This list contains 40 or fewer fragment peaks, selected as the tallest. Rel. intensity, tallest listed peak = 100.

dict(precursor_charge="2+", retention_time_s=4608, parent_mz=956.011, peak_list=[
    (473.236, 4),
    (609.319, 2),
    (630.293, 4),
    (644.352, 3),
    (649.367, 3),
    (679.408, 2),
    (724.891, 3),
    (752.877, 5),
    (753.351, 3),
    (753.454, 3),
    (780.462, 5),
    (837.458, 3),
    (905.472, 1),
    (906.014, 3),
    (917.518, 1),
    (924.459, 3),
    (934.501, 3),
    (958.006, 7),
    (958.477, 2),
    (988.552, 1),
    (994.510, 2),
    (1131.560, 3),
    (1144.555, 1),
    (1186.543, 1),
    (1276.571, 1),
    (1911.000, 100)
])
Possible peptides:
* TPNIQIIHAGLEC(+57.02)GLFK (high, 90%)
Modifications: carbamidomethylation on C13 | Explained intensity: 76% | Bond coverage: 7 of 16 | Source protein: Cytosol non-specific dipeptidase (pepD, P15288) | Residues: 422-438 | Taxon: Escherichia coli | Observed mass: 1910.007 Da | Order not fixed by the main ion series: P2-I7, G10-L11, C13-G14, L15-K17
Fragment annotation:
1911.00  prec
752.88  b(14)²⁺
780.46  b(7)
644.35  b(12)²⁺
1131.56  y(10)
753.35  y(6)
649.37  b(6)-H2O
994.51  y(9)
905.47  y(16)²⁺
988.55  b(9)
917.52  b(8)

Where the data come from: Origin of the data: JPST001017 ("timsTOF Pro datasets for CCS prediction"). The analysed material came from Escherichia coli. The sample: run type: fraction series; extract: tryptic digest, SCX StageTip fractionation; fraction: SCX fraction 2. Proteolytic enzyme: trypsin. Instrument used: timsTOF Pro.